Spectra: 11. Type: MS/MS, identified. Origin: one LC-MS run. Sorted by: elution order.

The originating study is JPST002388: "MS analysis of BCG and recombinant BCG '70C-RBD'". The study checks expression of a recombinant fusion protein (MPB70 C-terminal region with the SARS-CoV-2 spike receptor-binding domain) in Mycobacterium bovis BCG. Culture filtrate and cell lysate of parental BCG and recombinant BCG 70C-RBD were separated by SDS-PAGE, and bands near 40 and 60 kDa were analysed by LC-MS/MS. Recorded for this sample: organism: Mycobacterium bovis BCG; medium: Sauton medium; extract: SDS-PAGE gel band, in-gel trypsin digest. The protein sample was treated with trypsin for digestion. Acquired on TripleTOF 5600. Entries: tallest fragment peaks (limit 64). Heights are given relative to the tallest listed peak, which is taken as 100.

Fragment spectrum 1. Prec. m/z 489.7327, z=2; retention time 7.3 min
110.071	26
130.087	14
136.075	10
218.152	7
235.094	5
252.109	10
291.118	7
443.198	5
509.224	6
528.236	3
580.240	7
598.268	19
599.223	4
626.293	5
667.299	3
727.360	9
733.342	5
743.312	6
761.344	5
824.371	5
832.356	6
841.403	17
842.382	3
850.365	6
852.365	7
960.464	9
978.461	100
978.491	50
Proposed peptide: HNTSSAYAK, 99%
Fragment ions: 978.461 p, 110.071 immonium H, 598.268 b6, 841.403 y8, 130.087 y1-NH3, 136.075 immonium Y, 252.109 b2, 727.360 y7, 218.152 y2, 291.118 b6-NH3++, 580.240 b6-H2O, 509.224 b5-H2O, 743.312 b7-H2O, 832.356 b8, 626.293 y6, 761.344 b7, 824.371 y8-NH3

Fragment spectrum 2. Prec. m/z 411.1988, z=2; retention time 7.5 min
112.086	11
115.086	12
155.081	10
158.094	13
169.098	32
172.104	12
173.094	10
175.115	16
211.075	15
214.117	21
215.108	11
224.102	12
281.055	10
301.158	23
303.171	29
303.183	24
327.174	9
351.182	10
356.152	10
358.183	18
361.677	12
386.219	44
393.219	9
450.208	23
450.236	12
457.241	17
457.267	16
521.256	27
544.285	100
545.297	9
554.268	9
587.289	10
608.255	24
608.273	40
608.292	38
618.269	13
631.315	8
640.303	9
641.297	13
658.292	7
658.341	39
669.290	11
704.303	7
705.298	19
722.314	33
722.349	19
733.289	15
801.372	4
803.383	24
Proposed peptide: VNSAM(+15.99)AGR, 99%
Fragment ions: 544.285 y6-CH4SO, 608.273 y6, 722.314 y7, 521.256 y5, 303.183 y3, 450.208 y4, 301.158 b3, 214.117 b2, 705.298 y7-NH3, 175.115 y1, 158.094 y1-NH3, 361.677 y7++, 112.086 immonium R-NH3, 215.108 y2-NH3, 545.297 y6-CH4SO iso1, 704.303 y7-H2O

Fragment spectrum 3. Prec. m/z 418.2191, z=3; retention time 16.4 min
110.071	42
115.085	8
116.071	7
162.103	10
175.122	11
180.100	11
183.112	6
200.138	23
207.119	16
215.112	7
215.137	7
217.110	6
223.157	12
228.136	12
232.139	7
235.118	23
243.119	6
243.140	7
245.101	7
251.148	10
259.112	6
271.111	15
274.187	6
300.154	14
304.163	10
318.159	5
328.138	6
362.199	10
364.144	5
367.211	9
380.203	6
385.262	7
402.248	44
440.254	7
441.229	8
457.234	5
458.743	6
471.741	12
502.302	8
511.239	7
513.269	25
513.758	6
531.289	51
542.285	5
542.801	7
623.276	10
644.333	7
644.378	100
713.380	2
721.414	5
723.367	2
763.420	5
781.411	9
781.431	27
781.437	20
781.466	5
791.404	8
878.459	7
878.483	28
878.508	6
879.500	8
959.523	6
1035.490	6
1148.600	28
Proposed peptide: NIM(+15.99)PHLEGLGR, 99%
Fragment ions: 644.378 y6, 531.289 y5, 402.248 y4, 110.071 immonium H, 878.483 y8, 781.431 y7, 513.269 y9++, 200.138 a2, 235.118 internal-PH, 300.154 internal-LEG, 223.157 internal-HL-CO, 228.136 b2, 175.122 y1, 251.148 internal-HL, 879.500 y8 iso1, 215.137 internal-LE-CO, 232.139 y2, 243.140 internal-LE, 245.101 internal-M(+15.99)P, 215.112 y2-NH3, 380.203 y10+++, 763.420 y7-H2O

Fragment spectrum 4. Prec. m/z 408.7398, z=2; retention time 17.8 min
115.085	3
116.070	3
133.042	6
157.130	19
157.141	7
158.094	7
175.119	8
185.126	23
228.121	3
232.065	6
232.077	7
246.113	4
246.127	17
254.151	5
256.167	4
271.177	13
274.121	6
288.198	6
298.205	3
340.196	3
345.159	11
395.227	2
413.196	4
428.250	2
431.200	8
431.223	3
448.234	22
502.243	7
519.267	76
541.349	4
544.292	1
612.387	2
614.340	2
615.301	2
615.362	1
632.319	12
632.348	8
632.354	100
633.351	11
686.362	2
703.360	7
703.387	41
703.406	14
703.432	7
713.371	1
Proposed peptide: LAIAC(+57.02)LR, 99%
Fragment ions: 632.354 y5, 519.267 y4, 703.387 y6, 185.126 b2, 448.234 y3, 157.130 a2, 246.127 internal-C(+57.02)L-CO, 271.177 y2-NH3, 345.159 internal-IAC(+57.02), 633.351 y5 iso1, 175.119 y1, 431.200 y3-NH3, 232.077 internal-AC(+57.02), 158.094 y1-NH3, 502.243 y4-NH3, 133.042 immonium C(cam), 274.121 internal-C(+57.02)L, 288.198 y2, 256.167 internal-AIA, 298.205 b3, 615.301 y5-NH3, 686.362 y6-NH3

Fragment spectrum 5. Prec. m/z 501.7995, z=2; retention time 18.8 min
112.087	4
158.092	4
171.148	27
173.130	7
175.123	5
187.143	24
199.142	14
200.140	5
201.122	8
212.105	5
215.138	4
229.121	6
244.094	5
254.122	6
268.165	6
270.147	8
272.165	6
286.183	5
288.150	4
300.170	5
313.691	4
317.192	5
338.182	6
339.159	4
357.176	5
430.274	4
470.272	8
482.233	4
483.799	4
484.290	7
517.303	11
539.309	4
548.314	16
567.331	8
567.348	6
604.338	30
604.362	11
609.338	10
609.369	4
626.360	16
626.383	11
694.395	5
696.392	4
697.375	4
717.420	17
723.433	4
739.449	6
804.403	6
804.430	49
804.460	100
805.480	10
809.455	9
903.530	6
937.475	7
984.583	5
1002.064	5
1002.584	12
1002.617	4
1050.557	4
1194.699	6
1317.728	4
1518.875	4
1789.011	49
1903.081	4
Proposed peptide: VVSLSSLAAR, 99%
Fragment ions: 804.460 y8, 604.338 y6, 171.148 a2, 717.420 y7, 199.142 b2, 1002.584 p, 517.303 y5, 270.147 internal-SLS-H2O, 268.165 b3-H2O, 739.449 b8-H2O, 229.121 y2-NH3, 903.530 y9, 317.192 y3, 300.170 y3-NH3, 175.123 y1, 286.183 b3, 430.274 y4, 158.092 y1-NH3, 288.150 internal-SLS, 112.087 immonium R-NH3
Probably co-isolated: TINRPNLVENILPTRPR, charge 4, m/z 501.54; its peaks: 215.138 b2, 809.455 b7, 1194.699 y10, 1518.875 y13, 1789.011 y15

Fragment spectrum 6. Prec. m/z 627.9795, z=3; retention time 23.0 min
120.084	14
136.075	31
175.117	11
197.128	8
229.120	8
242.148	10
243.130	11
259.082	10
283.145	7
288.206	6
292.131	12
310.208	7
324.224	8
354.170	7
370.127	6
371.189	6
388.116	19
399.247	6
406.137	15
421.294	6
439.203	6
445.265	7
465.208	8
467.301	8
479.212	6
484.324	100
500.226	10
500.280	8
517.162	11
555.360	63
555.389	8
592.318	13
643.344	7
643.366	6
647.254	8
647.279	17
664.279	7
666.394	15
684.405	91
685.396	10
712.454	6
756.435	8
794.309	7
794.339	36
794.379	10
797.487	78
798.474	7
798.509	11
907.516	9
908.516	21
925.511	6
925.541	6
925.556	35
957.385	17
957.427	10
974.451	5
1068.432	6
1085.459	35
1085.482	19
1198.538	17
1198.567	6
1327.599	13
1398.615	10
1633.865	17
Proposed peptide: IQEEM(+15.99)FYQLEAPVLR, 90%
Fragment ions: 484.324 y4, 684.405 y6, 797.487 y7, 555.360 y5, 794.339 b6, 1085.459 b8, 136.075 immonium Y, 908.516 y8-NH3, 647.279 b5, 1198.538 b9, 957.385 b7, 666.394 y6-H2O, 120.084 immonium F, 1327.599 b10, 292.131 internal-YQ, 243.130 internal-LE, 175.117 y1, 500.226 b4, 242.148 b2, 1398.615 b11, 907.516 y8-H2O, 197.128 internal-PV, 467.301 y4-NH3, 310.208 internal-PVL, 354.170 b3-NH3, 371.189 b3, 288.206 y2, 925.541 y8, 399.247 y7++, 439.203 internal-FYQ, 1068.432 b8-NH3

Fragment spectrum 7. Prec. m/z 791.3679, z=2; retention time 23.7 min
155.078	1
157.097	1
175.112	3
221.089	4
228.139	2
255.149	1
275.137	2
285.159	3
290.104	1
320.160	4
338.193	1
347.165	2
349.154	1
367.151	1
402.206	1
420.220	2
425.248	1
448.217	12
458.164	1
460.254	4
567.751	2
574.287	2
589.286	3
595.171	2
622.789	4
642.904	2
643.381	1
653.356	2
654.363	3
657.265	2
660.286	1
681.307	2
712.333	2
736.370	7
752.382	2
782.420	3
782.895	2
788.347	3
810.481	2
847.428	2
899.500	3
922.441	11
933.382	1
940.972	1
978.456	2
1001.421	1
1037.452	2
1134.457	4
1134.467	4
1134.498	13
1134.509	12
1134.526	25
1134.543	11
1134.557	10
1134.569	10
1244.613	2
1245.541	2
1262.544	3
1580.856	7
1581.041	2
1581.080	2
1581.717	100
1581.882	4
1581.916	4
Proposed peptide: YGVQPDWFELGDR, 99%
Fragment ions: 1581.717 p, 1134.526 y9, 448.217 b4, 922.441 y7, 736.370 y6, 622.789 y10-H2O++, 320.160 b3, 460.254 y4, 221.089 b2, 589.286 y5, 1262.544 y10, 788.347 internal-PDWFEL, 175.112 y1, 420.220 a4, 567.751 y9++, 1245.541 y10-NH3, 681.307 y11++, 1037.452 y8, 1244.613 y10-H2O, 347.165 y3, 660.286 b6

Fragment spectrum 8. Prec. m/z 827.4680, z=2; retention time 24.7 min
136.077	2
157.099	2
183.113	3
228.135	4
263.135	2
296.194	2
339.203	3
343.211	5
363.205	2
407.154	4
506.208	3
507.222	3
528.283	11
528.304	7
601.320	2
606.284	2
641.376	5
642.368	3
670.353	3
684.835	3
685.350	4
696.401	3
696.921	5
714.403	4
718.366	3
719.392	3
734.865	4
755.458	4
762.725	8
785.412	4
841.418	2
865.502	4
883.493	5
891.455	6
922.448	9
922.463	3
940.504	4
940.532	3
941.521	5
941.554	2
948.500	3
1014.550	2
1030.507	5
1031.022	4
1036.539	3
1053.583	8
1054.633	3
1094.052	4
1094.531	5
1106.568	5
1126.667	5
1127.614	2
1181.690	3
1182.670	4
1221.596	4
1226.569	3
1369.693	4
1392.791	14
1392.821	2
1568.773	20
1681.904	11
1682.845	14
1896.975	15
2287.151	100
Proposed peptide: VYPLQLGELLPAANR, 99%
Fragment ions: 528.283 y5, 1053.583 y10, 641.376 y6, 1126.667 b10, 883.493 y8, 714.403 b6, 865.502 y8-H2O, 696.401 y13++, 940.532 y9, 1181.690 y11, 642.368 y6 iso1, 1036.539 y10-NH3, 136.077 immonium Y, 601.320 b5, 263.135 b2

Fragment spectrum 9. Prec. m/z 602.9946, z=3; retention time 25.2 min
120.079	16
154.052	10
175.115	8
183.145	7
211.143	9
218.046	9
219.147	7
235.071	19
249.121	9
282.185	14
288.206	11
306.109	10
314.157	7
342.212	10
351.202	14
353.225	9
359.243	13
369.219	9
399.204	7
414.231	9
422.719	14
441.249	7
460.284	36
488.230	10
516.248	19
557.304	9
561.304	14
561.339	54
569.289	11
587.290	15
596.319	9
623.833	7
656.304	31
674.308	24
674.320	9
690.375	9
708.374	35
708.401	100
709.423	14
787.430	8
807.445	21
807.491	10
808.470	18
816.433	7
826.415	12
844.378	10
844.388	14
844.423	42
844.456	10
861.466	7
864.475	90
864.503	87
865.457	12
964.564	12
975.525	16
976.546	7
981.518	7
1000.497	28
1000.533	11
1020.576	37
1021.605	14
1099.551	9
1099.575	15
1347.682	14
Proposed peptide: SM(+15.99)APIASLGVGVFTTALR, 99%
Fragment ions: 708.401 y6, 864.503 y8, 561.339 y5, 844.423 b9, 1020.576 y10, 460.284 y4, 656.304 b7-H2O, 1000.497 b11, 235.071 b2, 516.248 b5, 120.079 immonium F, 587.290 b6, 1099.575 b12, 282.185 internal-API, 1347.682 b14, 359.243 y3, 826.415 b9-H2O, 569.289 b6-H2O, 288.206 y2, 306.109 b3, 342.212 y3-NH3, 807.491 y7, 369.219 internal-PIAS, 690.375 y6-H2O, 211.143 internal-PI, 249.121 internal-FT, 674.320 b7, 787.430 b8, 175.115 y1, 816.433 a9, 183.145 internal-PI-CO

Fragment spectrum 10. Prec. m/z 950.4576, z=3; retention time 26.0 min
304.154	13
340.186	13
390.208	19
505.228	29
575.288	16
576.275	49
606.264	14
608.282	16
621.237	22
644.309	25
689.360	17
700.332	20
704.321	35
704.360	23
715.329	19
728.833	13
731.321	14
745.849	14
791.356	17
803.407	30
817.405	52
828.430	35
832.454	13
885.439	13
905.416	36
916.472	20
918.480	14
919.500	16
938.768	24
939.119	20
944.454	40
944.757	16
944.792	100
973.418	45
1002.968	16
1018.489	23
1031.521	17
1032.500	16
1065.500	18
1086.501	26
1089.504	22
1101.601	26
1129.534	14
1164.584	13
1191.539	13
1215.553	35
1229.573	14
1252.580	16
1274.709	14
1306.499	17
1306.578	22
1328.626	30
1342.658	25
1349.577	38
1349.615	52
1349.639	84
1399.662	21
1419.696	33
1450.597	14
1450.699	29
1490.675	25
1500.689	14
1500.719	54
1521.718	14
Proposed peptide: TEHTDFELLELATPYALNAVSDDER, 90%
Fragment ions: 944.792 p-NH3+++, 1349.639 y12, 1500.719 b13, 973.418 b8, 944.454 p-H2O+++, 905.416 y8, 1215.553 b10, 1328.626 b11, 1450.699 y13, 505.228 internal-DFEL, 1086.501 b9, 1018.489 y9, 1089.504 y10, 621.237 y5, 1399.662 b12, 700.332 b12++, 916.472 b16++, 390.208 internal-FEL, 1065.500 b19++, 791.356 y7, 1252.580 y11, 608.282 b10++, 731.321 b6, 1521.718 y14, 304.154 y2

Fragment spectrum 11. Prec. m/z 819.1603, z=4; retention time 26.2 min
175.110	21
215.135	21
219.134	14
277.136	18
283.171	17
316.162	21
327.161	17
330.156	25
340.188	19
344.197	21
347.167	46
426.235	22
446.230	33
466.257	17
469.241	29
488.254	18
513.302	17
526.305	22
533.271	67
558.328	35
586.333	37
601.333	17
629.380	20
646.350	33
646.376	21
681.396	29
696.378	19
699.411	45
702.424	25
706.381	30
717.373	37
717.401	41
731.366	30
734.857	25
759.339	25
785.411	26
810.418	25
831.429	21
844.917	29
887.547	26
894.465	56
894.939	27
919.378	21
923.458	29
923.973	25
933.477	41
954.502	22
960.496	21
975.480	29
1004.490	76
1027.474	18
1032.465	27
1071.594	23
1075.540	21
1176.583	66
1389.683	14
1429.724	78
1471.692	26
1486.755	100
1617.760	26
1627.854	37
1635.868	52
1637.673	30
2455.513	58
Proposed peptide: ELPFVIGSEVC(+57.02)GTVEAVGPGVTAADTAISVGDR, 99%
Fragment ions: 1486.755 y16, 1429.724 y15, 1004.490 y10, 533.271 y5, 1176.583 y12, 347.167 y3, 699.411 b6, 717.401 y7, 933.477 y9, 586.333 b5, 558.328 a5, 646.350 y6, 446.230 y4, 706.381 y15-H2O++, 469.241 b4-H2O, 681.396 b6-H2O, 1617.760 b15, 734.857 y16-H2O++, 1071.594 b10, 954.502 b9-H2O, 426.235 internal-PGVTA, 1075.540 y11, 215.135 a2, 344.197 internal-PFV, 340.188 b3, 601.333 internal-PFVIGS, 1389.683 b13